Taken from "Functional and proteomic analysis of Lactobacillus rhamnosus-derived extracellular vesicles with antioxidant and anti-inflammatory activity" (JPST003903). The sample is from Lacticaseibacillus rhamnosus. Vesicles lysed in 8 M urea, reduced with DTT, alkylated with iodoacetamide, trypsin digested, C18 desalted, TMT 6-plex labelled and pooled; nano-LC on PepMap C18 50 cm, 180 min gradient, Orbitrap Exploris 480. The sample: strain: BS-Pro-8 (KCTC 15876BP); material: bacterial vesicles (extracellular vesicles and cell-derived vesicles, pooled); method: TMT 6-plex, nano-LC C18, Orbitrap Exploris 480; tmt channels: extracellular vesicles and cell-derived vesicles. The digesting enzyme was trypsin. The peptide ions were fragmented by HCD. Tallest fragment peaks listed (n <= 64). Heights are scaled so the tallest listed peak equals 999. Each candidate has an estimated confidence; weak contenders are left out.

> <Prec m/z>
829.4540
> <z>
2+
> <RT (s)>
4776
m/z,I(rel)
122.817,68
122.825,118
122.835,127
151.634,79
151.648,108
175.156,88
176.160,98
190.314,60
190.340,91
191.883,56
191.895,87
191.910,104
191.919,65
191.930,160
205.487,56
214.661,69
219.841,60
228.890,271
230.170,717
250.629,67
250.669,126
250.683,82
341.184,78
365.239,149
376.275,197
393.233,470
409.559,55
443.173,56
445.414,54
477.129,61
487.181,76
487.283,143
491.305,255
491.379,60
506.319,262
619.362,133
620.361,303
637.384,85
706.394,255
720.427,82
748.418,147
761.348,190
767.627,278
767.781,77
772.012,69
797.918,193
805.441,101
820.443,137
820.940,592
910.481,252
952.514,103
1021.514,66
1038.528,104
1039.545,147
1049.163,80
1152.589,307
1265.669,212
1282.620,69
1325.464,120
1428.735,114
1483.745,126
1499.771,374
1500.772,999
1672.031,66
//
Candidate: [TMT6plex]-YLNQGFSGGEK[TMT6plex]
Conf.: 0.99
Also possible: -
Elemental formula: C69[13C]8H118N16[15N]2O22; Precursor error: +3.5 ppm; Backbone bonds with an ion: 8 of 10; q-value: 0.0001; Protein: ABC transporter ATP-binding protein (sufC, A0A0D6U823); Protein's organism: Lacticaseibacillus rhamnosus; Precursor neutral mass: 1656.893 Da; Stretches of unproven order: G8-E10
Peak labels: 230.170 tag ion; 365.239 a1; 376.275 y1; 393.233 b1; 506.319 b2; 619.362 y4; 620.361 b3; 706.394 y5; 720.427 a4; 748.418 b4; 805.441 b5; 820.443 precursor-H2O(2+); 820.940 precursor-NH3(2+); 910.481 y7; 952.514 b6; 1039.545 b7; 1152.589 y9; 1265.669 y10; 1282.620 b10